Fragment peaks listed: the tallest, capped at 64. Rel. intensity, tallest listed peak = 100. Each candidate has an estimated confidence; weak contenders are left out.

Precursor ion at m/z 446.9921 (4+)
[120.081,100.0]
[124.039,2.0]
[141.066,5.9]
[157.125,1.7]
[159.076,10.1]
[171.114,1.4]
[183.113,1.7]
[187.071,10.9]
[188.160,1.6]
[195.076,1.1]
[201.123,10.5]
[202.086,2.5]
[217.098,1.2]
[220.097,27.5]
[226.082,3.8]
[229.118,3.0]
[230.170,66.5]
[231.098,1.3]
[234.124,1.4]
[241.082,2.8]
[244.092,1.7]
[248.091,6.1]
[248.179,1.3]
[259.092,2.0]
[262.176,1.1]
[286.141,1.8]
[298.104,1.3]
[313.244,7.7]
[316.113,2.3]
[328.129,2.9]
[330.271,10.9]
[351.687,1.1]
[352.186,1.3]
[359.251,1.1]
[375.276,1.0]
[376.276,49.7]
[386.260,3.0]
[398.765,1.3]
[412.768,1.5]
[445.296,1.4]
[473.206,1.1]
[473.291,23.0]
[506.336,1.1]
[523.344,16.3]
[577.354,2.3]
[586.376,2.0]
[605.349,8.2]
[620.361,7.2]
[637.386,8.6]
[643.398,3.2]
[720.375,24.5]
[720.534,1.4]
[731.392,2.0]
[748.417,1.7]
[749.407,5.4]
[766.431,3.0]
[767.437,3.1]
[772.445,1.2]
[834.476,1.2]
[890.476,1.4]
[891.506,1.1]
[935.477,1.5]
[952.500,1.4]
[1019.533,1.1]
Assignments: 376.276 -> y1; 523.344 -> y2; 262.176 -> y2++; 637.386 -> y3; 766.431 -> y4; 952.500 -> y6; 605.349 -> b2; 720.375 -> b3; 890.476 -> b5; 1019.533 -> b6; 359.251 -> y1-NH3; 620.361 -> y3-NH3; 748.417 -> y4-H2O; 749.407 -> y4-NH3; 351.687 -> b3-H2O++; 577.354 -> a2; 159.076 -> internal GE-CO; 171.114 -> internal LG; 187.071 -> internal GE; 201.123 -> internal DL-CO; 226.082 -> internal EN-H2O; 229.118 -> internal DL; 231.098 -> internal EE-CO; 241.082 -> internal EE-H2O; 244.092 -> internal EN; 259.092 -> internal EE; 286.141 -> internal DLG; 298.104 -> internal GEE-H2O; 316.113 -> internal GEE; 120.081 -> F immonium; 230.170 -> intact tag
Candidates: {"(tmt)-FK(succ)DLGEENFK(tmt)": "strong"}
Elemental formula: C76[13C]8H127N15[15N]2O25
Theoretical neutral mass: 1783.9398 Da
Precursor error: -0.3 ppm
Explained intensity: 74%
Cleavages seen: 8 of 9
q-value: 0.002
Source protein: Albumin (ALB, P02768)
Protein positions: 35-44
Observed mass: 1783.939 Da

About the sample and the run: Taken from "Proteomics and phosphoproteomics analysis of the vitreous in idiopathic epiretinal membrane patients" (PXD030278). Biological source: Homo sapiens. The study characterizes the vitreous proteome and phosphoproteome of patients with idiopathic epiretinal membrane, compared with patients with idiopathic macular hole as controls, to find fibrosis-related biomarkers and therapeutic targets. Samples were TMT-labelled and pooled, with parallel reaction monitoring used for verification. Sample conditions: material: vitreous humor. Digestion was done with trypsin. Spectra from Orbitrap Exploris 480, fragmentation method HCD.